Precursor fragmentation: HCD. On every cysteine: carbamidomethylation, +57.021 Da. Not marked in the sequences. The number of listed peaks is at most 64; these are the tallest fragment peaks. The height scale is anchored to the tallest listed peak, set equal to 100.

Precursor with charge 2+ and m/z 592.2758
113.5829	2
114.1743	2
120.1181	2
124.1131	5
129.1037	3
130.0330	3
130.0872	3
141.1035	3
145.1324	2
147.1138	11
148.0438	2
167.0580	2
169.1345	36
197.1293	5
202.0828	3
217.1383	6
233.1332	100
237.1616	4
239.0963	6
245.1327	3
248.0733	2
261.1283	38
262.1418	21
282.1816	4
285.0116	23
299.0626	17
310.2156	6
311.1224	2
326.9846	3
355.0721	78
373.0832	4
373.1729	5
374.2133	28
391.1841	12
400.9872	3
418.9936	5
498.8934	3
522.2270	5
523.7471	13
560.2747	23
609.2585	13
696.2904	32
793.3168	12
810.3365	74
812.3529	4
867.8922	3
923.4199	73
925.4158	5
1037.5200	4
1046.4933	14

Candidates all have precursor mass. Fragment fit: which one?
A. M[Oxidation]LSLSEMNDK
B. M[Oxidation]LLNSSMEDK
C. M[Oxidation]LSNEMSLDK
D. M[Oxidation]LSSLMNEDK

B. b and y ions with a match: 4 for A, 10 for B, 4 for C and 5 for D.

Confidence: firm
Matched peaks:
y1	147.1138
y2	262.1418
y3	391.1841
y4	522.2270
y5	609.2585
y6	696.2904
y7	810.3365
y8	923.4199
b2	261.1283
b3	374.2133
y1-H2O	129.1037
y1-NH3	130.0872
y3-H2O	373.1729
b2-CH4SO	197.1293
b3-CH4SO	310.2156
a2	233.1332
p-CH4SO^2	560.2747
internal NS	202.0828